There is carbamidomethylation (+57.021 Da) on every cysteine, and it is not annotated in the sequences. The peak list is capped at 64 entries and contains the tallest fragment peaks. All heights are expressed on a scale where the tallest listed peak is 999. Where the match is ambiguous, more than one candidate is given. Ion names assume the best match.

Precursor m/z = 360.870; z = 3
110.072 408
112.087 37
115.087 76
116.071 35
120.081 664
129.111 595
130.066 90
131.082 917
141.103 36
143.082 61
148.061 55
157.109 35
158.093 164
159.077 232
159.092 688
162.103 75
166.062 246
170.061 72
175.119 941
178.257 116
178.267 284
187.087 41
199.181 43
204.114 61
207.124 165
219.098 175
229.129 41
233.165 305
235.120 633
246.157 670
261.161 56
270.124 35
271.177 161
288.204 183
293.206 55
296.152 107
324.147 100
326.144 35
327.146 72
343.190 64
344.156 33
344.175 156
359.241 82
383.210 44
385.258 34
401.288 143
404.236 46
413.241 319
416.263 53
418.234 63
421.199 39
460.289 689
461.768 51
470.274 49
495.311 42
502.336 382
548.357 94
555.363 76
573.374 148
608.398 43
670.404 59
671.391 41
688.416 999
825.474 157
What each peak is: 175.119 y(1) +R; 288.204 y(2) +L; 401.288 y(3) +I; 502.336 y(4) +T; 688.416 y(5) +W; 825.474 y(6) +H; 413.241 y(6)++; 461.768 y(7)++ +P; 159.077 b(2) +SA; 157.109 y(1)-H2O; 158.093 y(1)-NH3; 271.177 y(2)-NH3; 670.404 y(5)-H2O; 671.391 y(5)-NH3; 404.236 y(6)-H2O++; 131.082 a(2); 207.124 int(PH-CO); 235.120 int(PH); 296.152 int(HW-CO); 324.147 int(HW); 421.199 int(PHW); 110.072 Imm-H; 112.087 Imm-R-NH3; 159.092 Imm-W
Best match: SAPHWTILR
Probability: 0.99
Molecular formula: C50H77N15O12
Share of listed intensity explained: 55%
Source protein: Nucleoside-diphosphate-sugar epimerase protein (RHE_CH01029, Q2KBE8)
Stretches of unproven order: S1-A2

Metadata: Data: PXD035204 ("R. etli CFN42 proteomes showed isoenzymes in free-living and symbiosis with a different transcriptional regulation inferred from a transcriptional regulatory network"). Species sampled: Rhizobium etli CFN 42. The sample: strain: CFN42; material: free-living cells; setting: free-living culture; time: 6 h growth; medium: minimal medium with ammonium chloride and succinate. Peptides were generated by digestion with trypsin. Peptides were fragmented with HCD and the spectra were recorded on LTQ.